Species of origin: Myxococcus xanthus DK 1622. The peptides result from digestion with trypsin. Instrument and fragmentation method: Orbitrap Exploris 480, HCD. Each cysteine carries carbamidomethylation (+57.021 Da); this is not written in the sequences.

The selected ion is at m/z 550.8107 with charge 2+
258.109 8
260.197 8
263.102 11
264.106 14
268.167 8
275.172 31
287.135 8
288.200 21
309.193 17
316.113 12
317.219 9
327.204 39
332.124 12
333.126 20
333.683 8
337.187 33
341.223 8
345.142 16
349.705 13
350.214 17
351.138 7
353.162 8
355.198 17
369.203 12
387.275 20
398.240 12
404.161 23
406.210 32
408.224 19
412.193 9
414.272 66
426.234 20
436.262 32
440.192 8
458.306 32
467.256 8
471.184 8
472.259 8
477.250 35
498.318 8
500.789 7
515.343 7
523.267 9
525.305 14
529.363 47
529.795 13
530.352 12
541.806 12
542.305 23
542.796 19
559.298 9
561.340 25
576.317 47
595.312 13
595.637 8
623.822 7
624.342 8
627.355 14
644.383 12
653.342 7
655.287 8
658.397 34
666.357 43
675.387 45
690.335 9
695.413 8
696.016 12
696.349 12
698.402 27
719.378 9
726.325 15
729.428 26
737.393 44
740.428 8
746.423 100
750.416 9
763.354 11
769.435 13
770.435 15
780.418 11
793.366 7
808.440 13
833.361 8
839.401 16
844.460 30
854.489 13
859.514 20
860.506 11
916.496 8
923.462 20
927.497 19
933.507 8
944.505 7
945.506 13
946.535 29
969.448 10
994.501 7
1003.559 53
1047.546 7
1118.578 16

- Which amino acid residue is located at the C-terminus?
  That is lysine (K).

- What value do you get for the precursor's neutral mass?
  Mass (neutral) 1099.607 Da, computed as (m/z − 1.00728) × 2.

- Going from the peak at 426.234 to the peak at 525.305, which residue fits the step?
  That is a gap of 99.071, so it matches valine (V) (residue mass 99.068).

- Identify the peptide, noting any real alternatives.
  1) PGSIAVVAMAGK | 99%

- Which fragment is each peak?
  y3 at 275.172; a4 at 327.204; b4-18 at 337.187; b4 at 355.198; a5 at 398.240; y4 at 406.210; b5-18 at 408.224; b5 at 426.234; y5 at 477.250; b6 at 525.305; precursor-18^2 at 541.806; precursor-17^2 at 542.305; y6-17 at 559.298; y6 at 576.317; y7 at 675.387; b8 at 695.413; y8 at 746.423; b9-18 at 808.440; y9 at 859.514; y10 at 946.535; y11 at 1003.559